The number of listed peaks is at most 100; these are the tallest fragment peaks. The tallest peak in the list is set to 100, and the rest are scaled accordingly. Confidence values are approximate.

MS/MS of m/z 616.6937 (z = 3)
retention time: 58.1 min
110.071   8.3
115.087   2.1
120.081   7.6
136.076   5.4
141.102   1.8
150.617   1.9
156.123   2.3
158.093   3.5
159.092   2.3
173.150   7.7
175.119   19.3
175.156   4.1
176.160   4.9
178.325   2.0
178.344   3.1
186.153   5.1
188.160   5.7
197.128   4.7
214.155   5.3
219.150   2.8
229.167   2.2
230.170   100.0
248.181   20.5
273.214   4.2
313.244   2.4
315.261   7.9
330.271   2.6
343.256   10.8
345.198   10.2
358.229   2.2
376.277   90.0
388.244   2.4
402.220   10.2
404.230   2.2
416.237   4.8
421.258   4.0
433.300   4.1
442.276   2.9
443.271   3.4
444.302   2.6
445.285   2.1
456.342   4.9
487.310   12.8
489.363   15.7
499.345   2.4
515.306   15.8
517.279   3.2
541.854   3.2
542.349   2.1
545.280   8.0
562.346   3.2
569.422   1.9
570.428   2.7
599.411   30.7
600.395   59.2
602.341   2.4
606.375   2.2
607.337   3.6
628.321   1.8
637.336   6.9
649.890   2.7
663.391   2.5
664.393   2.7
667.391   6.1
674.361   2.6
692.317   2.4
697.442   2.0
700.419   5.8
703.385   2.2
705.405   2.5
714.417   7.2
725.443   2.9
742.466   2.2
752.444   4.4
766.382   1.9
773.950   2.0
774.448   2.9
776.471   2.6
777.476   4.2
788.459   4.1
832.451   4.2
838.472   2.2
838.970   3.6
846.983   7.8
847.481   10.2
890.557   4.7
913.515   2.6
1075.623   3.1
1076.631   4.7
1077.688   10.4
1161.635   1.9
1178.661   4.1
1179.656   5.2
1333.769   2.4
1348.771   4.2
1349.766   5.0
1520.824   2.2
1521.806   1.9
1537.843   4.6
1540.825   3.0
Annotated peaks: y1 +R 175.119, y3 +FV 421.258, y5 +SE 637.336, y6 +E 766.382, y9 +PLK[+229.1629] 1333.769, y9++ 667.391, y11++ +GL 752.444, b1 +[+229.1629]-D 345.198, b2 +G 402.220, b3 +L 515.306, b5 +PL 725.443, b6++ +K[+229.1629] 541.854, b7++ +E 606.375, b8++ +S 649.890, b9++ +E 714.417, y1-NH3 158.093, y3-NH3 404.230, b9-H2O++ 705.405, a3 487.310, imm(F) 120.081, cleaved tag 230.170
Likeliest peptide: [+229.1629]-DGLPLK[+229.1629]ESEFVR - almost certain, 99%
Modified residues: a TMT 6/10/11-plex tag on the N-terminus and a TMT 6/10/11-plex tag on K6
Chemical formula: C78[13C]8H140N18[15N]2O24
Calculated monoisotopic mass: 1847.0558 Da
Explained intensity: 31%
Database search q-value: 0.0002
Source protein: Titin (TTN, Q8WZ42)
Neutral mass: 1847.059 Da
Probable co-eluting peptide: [+229.1629]-LILTEGK[+229.1629]/2 at m/z 616.41, with y1 376.277, y2 433.300, b2 456.342, y3 562.346, b3 569.422, y4 663.391, y5 776.471

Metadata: Sample species: Homo sapiens. The sample: material: lower extremity artery. Cleavage enzyme: trypsin. Instrument used: TripleTOF 5600. Fragmentation used: HCD.